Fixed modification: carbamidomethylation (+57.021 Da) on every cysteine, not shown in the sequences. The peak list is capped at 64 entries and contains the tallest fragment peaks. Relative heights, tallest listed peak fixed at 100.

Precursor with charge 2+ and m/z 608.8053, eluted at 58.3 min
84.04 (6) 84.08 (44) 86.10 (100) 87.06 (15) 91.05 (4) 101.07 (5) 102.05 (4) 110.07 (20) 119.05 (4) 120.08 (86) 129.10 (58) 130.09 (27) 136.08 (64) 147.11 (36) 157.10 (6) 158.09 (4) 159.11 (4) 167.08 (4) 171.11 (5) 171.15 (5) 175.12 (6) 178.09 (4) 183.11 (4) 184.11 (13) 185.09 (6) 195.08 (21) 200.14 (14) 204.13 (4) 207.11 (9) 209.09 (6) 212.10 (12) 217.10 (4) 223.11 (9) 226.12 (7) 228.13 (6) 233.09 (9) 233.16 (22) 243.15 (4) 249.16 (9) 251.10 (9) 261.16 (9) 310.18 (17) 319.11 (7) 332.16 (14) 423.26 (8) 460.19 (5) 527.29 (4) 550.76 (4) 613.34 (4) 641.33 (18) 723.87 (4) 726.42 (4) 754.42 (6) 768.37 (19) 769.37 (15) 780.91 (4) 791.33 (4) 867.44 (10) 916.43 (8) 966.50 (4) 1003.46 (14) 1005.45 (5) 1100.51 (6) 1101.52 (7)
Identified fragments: 147.11 (y1); 768.37 (y7); 867.44 (y8); 966.50 (y9); 251.10 (b2); 129.10 (y1-H2O); 130.09 (y1-NH3); 233.09 (b2-H2O); 332.16 (b3-H2O); 223.11 (a2); 84.04 (Q-NH3 immonium); 84.08 (K-NH3 immonium); 101.07 (Q immonium); 120.08 (F immonium); 136.08 (Y immonium)
Best match: YSVVGSMQAFK (90%)
Mass error: +0.2 ppm
Intensity explained: 45%
Bond coverage: 4 of 10
Precursor neutral mass: 1215.596 Da
Residues the ladder does not order: Y1-S2, G5-F10

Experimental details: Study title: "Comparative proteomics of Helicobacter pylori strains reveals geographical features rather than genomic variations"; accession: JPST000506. The sample: organism: Helicobacter pylori. Protein cleavage by trypsin.